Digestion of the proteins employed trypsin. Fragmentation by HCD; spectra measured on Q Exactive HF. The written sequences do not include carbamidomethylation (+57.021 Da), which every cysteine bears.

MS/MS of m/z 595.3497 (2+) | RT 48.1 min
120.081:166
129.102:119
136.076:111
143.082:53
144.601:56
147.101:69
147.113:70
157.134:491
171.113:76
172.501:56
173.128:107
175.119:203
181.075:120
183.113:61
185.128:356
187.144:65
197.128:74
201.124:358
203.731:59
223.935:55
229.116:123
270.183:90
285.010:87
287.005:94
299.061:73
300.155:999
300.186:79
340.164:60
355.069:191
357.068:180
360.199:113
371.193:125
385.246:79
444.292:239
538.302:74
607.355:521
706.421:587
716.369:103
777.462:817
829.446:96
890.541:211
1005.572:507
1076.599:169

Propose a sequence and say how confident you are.
LADLAVYGVLR (confidence 0.99)

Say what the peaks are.
Y immonium (136.076) | a2 (157.134) | AV internal (171.113) | y1 (175.119) | b2 (185.128) | DL-CO internal (201.124) | DL internal (229.116) | GVL internal (270.183) | b3 (300.155) | ADLA internal (371.193) | y4 (444.292) | y5 (607.355) | y6 (706.421) | y7 (777.462) | y8 (890.541) | y9 (1005.572) | y10 (1076.599)

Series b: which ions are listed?
b2 and b3.

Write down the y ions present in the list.
y1, y4, y5, y6, y7, y8, y9 and y10.